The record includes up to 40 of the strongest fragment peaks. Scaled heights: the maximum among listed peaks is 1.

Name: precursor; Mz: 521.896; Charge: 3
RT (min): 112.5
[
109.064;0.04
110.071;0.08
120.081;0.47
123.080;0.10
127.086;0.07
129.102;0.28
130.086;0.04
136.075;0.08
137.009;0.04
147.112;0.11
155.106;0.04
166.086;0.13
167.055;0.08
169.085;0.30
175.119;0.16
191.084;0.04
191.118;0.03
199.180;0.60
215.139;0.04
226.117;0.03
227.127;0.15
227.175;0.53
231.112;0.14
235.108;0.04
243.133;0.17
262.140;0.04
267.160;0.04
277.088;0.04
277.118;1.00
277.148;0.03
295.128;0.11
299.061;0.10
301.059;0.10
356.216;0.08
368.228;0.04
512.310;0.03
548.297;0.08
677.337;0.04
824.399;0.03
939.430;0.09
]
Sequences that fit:
  MAGM[+15.9949]AFDFENMKR (0.65)
  M[+15.9949]AGMAFDFENMKR (0.25)
The site of the modification is ambiguous.
Observed mass: 1562.666 Da
Fragment matches for the first candidate:
m/z 120.081: imm(F)
m/z 175.119: y1
m/z 548.297: y4
m/z 677.337: y5
m/z 824.399: y6
m/z 939.430: y7

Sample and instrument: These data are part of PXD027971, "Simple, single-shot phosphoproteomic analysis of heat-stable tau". Species listed for the study: Macaca mulatta and Rattus norvegicus. The study develops an antibody-free, single-shot LC-MS/MS method to profile phosphorylation across the whole heat-stable tau protein, first in young versus aged rat frontal cortex and then in rhesus macaque prefrontal cortex. Macaques of different ages, young (<18 years) and aged (>18 years), including an aged animal with known low tau phosphorylation, were analysed. Each sample was run as total lysate and after TiO2 phosphopeptide enrichment, using either DTT or TCEP reduction. Recorded for this sample: material: dorsolateral prefrontal cortex; time: 15.5 years of age; age group: young; extract: heat-stable fraction, total lysate (unenriched). Proteins were subjected to digestion with trypsin. The instrument was Q Exactive.